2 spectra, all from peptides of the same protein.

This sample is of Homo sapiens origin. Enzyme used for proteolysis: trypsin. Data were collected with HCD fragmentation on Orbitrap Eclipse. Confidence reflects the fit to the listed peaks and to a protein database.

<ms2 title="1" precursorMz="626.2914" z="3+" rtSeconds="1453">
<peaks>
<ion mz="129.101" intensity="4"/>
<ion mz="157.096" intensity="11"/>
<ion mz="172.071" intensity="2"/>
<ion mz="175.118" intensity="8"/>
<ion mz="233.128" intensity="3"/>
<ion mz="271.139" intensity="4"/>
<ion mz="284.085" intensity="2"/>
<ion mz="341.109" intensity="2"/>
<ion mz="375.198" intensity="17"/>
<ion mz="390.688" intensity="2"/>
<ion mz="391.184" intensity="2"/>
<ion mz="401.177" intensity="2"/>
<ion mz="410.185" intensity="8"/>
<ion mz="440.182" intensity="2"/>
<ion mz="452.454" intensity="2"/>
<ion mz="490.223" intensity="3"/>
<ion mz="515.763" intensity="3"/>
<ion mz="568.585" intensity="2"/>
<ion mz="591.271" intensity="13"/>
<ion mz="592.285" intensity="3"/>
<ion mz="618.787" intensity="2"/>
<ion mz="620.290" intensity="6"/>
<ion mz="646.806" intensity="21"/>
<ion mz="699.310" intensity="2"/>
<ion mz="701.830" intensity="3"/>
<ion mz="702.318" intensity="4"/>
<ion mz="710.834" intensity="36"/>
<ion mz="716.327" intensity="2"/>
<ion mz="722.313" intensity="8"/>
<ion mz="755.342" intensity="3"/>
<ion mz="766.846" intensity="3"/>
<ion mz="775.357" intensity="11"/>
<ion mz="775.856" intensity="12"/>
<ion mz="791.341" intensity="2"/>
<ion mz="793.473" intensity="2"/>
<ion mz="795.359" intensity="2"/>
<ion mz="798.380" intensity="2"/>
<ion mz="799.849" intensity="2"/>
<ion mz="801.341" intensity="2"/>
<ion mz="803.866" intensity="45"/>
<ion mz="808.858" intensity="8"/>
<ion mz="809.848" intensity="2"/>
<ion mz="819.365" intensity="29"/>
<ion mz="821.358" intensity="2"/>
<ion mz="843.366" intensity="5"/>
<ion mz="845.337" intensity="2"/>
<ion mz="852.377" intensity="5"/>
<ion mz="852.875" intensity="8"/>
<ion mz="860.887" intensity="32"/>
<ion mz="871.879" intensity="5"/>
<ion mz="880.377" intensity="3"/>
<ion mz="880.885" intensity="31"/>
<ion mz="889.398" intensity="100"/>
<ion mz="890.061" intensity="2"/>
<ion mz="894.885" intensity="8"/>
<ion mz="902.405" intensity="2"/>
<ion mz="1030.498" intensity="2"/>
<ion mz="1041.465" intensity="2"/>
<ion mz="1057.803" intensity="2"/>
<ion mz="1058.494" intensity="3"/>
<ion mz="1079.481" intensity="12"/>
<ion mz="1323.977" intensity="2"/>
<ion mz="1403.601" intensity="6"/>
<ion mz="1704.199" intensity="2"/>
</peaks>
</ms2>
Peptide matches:
- VGNGEQGRPYPMTDAER, probability 99%
Peak assignments: 889.398 = y16^2, 803.866 = y14^2, 710.834 = y12^2, 860.887 = y15^2, 880.885 = y16-NH3^2, 819.365 = y7, 646.806 = y11^2, 375.198 = y3, 591.271 = y5, 775.856 = y13^2+i, 1079.481 = y9, 775.357 = y13^2, 157.096 = b2, 410.185 = y7^2, 852.875 = y15-NH3^2+i, 175.118 = y1, 722.313 = y6, 620.290 = parent-H2O^3, 852.377 = y15-NH3^2, 843.366 = b16-NH3^2, 702.318 = y12-NH3^2, 129.101 = a2, 271.139 = b3, 1058.494 = b10, 490.223 = y4, 701.830 = y12-H2O^2, 766.846 = y13-NH3^2, 1030.498 = a10, 391.184 = b8-NH3^2, 795.359 = y14-NH3^2, 172.071 = int. GN, 1041.465 = b10-NH3, 401.177 = y7-H2O^2, 440.182 = b5-NH3, 390.688 = b8-H2O^2, 798.380 = b8

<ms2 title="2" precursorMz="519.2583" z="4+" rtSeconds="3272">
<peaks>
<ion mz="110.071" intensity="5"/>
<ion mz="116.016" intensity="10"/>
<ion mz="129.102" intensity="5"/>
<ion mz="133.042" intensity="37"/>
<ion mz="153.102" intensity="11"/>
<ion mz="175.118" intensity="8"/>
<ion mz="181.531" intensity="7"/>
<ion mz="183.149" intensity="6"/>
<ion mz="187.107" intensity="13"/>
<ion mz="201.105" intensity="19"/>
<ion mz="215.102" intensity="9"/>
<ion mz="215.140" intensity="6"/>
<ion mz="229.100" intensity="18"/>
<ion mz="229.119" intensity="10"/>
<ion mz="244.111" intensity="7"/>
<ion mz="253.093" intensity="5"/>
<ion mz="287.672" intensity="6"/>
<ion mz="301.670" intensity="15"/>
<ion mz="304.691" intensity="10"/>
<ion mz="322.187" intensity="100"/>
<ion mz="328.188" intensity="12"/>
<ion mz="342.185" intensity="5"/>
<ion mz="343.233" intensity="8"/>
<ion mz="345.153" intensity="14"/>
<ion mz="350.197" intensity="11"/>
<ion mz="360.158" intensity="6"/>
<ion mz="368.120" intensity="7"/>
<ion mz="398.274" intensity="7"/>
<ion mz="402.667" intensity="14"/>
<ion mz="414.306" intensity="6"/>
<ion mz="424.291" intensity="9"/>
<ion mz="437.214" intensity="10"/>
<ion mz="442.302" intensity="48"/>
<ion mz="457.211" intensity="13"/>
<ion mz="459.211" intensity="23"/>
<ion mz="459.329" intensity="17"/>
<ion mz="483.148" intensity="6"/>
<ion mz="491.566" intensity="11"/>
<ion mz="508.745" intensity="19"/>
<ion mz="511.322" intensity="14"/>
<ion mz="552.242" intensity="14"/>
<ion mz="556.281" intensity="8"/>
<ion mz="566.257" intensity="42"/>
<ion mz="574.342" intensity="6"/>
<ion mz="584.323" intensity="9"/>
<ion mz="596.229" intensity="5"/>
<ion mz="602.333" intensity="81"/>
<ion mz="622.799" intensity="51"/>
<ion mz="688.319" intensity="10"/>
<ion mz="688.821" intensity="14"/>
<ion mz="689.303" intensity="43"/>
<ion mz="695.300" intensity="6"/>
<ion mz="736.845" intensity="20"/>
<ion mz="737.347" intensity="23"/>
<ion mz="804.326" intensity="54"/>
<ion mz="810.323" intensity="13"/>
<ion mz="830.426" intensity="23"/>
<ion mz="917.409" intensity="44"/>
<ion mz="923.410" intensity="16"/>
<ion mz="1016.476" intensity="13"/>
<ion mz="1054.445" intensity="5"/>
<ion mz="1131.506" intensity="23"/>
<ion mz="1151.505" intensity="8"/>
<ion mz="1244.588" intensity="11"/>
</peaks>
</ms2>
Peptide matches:
- KTIVC(cam)PMIDVIDHDDFR, probability 99%
Peak assignments: 322.187 = y2, 602.333 = b5, 804.326 = y6, 622.799 = y10^2, 442.302 = b4, 917.409 = y7, 689.303 = y5, 566.257 = y9^2, 133.042 = Imm-C(cam), 1131.506 = y9, 459.211 = y7^2, 737.347 = y12^2+i, 830.426 = b7, 736.845 = y12^2, 508.745 = y8^2, 201.105 = int. PM-CO, 229.100 = int. PM, 301.670 = b5^2, 402.667 = y6^2, 552.242 = y4, 345.153 = y5^2, 688.821 = y11^2+i, 1016.476 = y8, 457.211 = int. PMID, 187.107 = int. DV-CO, 328.188 = int. IDV, 491.566 = y12^3, 1244.588 = y10, 350.197 = b6^2, 688.319 = y11^2, 229.119 = int. ID, 437.214 = y3, 584.323 = b5-H2O, 424.291 = b4-H2O, 215.102 = int. DV, 556.281 = int. PMIDV, 343.233 = b3, 175.118 = y1, 368.120 = int. DHD, 574.342 = a5, 414.306 = a4, 360.158 = int. MID, 483.148 = int. DHDD, 215.140 = int. TI, 253.093 = int. DH, 110.071 = Imm-H, 342.185 = int. PMI

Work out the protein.
Polypeptide N-acetylgalactosaminyltransferase 10 (GALNT10, Q86SR1).

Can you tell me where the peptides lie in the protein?
VGNGEQGRPYPMTDAER (87-103), KTIVCPMIDVIDHDDFR (259-275).

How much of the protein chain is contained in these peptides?
6% (34 of 603 residues).